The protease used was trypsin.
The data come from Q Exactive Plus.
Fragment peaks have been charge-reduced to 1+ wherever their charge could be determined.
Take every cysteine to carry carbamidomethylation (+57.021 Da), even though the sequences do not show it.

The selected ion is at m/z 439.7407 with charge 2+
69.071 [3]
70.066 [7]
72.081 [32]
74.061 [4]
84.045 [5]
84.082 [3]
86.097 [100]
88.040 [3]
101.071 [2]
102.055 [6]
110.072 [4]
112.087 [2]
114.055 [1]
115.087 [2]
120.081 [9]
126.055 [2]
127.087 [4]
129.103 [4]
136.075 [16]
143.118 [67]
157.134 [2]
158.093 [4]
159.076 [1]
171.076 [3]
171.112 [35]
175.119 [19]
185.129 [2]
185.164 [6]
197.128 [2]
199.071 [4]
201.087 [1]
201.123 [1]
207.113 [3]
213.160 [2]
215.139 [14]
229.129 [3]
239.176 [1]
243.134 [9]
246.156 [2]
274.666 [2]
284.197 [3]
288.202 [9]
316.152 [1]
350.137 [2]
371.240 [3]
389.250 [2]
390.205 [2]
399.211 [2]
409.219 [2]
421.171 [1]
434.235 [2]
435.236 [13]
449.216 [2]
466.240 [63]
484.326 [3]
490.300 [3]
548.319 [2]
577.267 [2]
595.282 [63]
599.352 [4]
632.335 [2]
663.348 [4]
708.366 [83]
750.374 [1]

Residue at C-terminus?
It is arginine (R).

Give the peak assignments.
y1 +R at 175.119 | y2 +A at 246.156 | y3 +Y at 409.219 | y4 +G at 466.240 | y5 +E at 595.282 | y6 +I at 708.366 | b2 +AV at 171.112 | b3 +I at 284.197 | y1-NH3 at 158.093 | y2-NH3 at 229.129 | y4-NH3 at 449.216 | y5-H2O at 577.267 | a2 at 143.118 | internal-VI-CO at 185.164 | internal-VI at 213.160 | internal-IE-CO at 215.139 | internal-IE at 243.134 | internal-EGY at 350.137 | internal-EGYA at 421.171 | immonium V at 72.081 | immonium E-H2O at 84.045 | immonium L/I at 86.097 | immonium E at 102.055 | immonium R-NH3 at 112.087 | immonium Y at 136.075

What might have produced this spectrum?
AVIEGYAR - 99%

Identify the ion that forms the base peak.
m/z 86.097: immonium L/I, the immonium ion of leucine or isoleucine.

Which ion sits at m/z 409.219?
Peak m/z 409.219 -> y3: the last 3 residues (YAR), charge 1+.

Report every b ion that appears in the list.
b2 and b3.

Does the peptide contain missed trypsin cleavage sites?
Missed sites: 0.